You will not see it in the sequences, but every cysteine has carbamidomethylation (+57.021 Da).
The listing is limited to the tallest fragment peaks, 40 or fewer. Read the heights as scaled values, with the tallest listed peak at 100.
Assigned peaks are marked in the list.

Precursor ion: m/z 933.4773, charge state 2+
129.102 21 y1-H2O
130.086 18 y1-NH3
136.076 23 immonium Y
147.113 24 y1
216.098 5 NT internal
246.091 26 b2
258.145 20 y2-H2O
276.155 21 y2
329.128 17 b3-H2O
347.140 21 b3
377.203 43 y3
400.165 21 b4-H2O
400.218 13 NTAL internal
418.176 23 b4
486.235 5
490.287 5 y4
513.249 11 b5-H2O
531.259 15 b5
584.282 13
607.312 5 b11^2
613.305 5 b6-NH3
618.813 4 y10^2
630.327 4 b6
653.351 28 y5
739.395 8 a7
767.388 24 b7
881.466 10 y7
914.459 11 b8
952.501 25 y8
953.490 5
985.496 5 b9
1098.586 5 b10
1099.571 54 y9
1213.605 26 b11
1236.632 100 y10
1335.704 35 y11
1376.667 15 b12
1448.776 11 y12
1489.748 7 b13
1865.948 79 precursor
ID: MNTALVHFALDYLTEK
Chance of being right: 99%
Mods: none | Calculated mass: 1864.9393 Da | Precursor mass error: +0.4 ppm | Backbone bonds with an ion: 14 of 15 | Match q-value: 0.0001 | Protein match: Serine--tRNA ligase (serS, A0A060HD38) | Species: Nitrososphaera viennensis | Order not fixed by the main ion series: M1-N2

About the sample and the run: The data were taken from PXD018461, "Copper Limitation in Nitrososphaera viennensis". Species sampled: Nitrososphaera viennensis EN76. Recorded for this sample: strain: EN76; material: cells; treatment: copper limitation (TETA chelator); time: 13 days; extract: TRIzol protein extract. Digestion enzyme: trypsin. Mass spectrometer used: Q Exactive Plus. Peaks come from MaxQuant's processed lists, in which most multiply charged fragments are given as 1+.